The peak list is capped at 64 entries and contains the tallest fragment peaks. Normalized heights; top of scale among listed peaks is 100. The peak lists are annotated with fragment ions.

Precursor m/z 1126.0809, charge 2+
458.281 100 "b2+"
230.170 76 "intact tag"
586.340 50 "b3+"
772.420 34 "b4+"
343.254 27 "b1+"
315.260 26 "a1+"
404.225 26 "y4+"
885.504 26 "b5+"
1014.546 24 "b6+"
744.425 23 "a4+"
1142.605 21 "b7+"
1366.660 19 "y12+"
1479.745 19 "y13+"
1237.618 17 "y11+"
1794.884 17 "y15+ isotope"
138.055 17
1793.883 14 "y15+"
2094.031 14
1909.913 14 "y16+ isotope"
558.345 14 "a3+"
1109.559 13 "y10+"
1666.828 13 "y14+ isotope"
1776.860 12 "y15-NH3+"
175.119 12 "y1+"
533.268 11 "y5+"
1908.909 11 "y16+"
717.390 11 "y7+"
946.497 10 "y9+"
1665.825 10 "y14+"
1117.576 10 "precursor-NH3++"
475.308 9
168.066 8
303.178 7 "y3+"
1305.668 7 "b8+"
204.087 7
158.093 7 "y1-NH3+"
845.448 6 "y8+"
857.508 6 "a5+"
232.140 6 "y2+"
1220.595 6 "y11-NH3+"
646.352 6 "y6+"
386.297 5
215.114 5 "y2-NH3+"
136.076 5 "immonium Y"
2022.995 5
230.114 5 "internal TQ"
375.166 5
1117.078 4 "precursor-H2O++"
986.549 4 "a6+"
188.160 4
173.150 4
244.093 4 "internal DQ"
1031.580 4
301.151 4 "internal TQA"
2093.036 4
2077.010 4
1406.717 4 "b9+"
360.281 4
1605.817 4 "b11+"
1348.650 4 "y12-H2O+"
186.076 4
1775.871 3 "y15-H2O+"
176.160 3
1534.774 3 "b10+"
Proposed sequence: [TMT6plex]-IDQWLEQYTQAIETAGR (almost certain)
PTMs: a TMT 6/10/11-plex tag on the N-terminus
Formula: C97[13C]4H156N25[15N]O32
Error: -0.5 ppm
Share of listed intensity explained: 88%
Bond coverage: 16 of 16
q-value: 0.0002
From protein: Lymphocyte-specific protein 1 (LSP1, P33241)
Protein positions: 227-243
Protein's organism: Homo sapiens
Observed mass: 2250.147 Da
Stretches of unproven order: none

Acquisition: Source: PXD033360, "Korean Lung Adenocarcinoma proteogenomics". organism=Homo sapiens. Recorded for this sample: material: lung tissue; clinical group: never-smoker lung adenocarcinoma without EGFR or ALK alteration; extract: tryptic peptides, high-pH reversed-phase fraction, global proteome; fraction: 9. Digestion was done with trypsin. For these measurements the instrument was Q Exactive and fragmentation was done by HCD.